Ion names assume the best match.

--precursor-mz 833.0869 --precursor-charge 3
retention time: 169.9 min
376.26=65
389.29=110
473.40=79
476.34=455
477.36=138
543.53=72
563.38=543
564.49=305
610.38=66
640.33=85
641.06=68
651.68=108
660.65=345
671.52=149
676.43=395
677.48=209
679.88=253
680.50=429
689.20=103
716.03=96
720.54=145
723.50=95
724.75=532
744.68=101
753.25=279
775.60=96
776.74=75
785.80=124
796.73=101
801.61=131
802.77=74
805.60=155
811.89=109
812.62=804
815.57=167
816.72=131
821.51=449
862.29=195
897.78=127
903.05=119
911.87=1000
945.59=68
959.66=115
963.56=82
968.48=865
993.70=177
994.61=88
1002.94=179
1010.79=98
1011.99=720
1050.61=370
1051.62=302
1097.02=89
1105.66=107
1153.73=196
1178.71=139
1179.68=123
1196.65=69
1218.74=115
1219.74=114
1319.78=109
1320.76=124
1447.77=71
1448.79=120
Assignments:
389.29  y3
476.34  y4
563.38  y5
676.43  y6
775.60  y7
640.33  y13^2
543.53  b3
671.52  b4
610.38  b8^2
1320.76  b9
1448.79  b11
724.75  b11^2
862.29  b14^2
911.87  b15^2
1105.66  b19^2
815.57  y8-NH3
680.50  b10-H2O^2
716.03  b11-H2O^2
744.68  b12-H2O^2
477.36  y4 13C
677.48  y6 13C
ID: [TMT6plex]-LSLQN[Deamidated]C[Carbamidomethyl]C[Carbamidomethyl]LTGAGC[Carbamidomethyl]GVLSSTLR, probability 50%

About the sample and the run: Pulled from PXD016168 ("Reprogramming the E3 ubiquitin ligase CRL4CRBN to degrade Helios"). Sampled organism(s): Homo sapiens. Sample conditions: run type: fraction series; strain: Jurkat; material: cells; health: T-cell acute lymphoblastic leukemia cell line; time: 4 hours; tmt channels: vehicle (DMSO) x3, ALV1 1 µM, ALV2 1 µM; fraction: 17. Digestion protease: trypsin. The instrument was Orbitrap Fusion Lumos, and the fragmentation method was CID. Low-resolution MS/MS; allow 0.5 m/z on fragment masses.